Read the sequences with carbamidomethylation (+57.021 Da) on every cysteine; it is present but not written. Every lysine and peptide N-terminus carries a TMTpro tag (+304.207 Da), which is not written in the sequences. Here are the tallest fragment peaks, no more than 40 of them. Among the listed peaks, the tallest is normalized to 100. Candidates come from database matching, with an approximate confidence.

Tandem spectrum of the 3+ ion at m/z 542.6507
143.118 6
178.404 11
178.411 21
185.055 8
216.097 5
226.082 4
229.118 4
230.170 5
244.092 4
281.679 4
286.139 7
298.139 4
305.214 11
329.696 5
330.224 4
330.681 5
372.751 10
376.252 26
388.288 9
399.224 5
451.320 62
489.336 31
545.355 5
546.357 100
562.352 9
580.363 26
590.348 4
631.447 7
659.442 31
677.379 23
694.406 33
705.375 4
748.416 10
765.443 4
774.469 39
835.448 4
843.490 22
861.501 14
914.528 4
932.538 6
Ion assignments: 216.097 = int. NE-CO; 226.082 = int. NE-H2O; 229.118 = int. LD; 244.092 = int. NE; 281.679 = y2-H2O++; 286.139 = int. GLD; 305.214 = whole tag; 376.252 = b1; 399.224 = int. LGLD; 451.320 = y1; 489.336 = b2; 546.357 = b3; 562.352 = y2-H2O; 580.363 = y2; 631.447 = a4; 659.442 = b4; 677.379 = y3-NH3; 694.406 = y3; 748.416 = y4-NH3; 765.443 = y4; 774.469 = b5; 835.448 = y5-NH3; 843.490 = b6-H2O; 861.501 = b6; 914.528 = b7-H2O; 932.538 = b7
Best candidate: ALGLDSANEK
Reliability: firm, 99%
Modified residues: only the fixed ones | Molecular formula: C58[13C]14H122N14[15N]4O23 | Monoisotopic mass: 1624.9281 Da | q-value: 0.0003 | Protein match: Peptidyl-prolyl cis-trans isomerase FKBP5 (FKBP5, Q13451) | Protein positions: 343-352 | Precursor neutral mass: 1624.930 Da

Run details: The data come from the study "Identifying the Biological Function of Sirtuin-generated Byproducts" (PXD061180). Organism of origin: Homo sapiens. Digestion enzyme: trypsin. Run on Orbitrap Fusion Lumos, fragmented with HCD.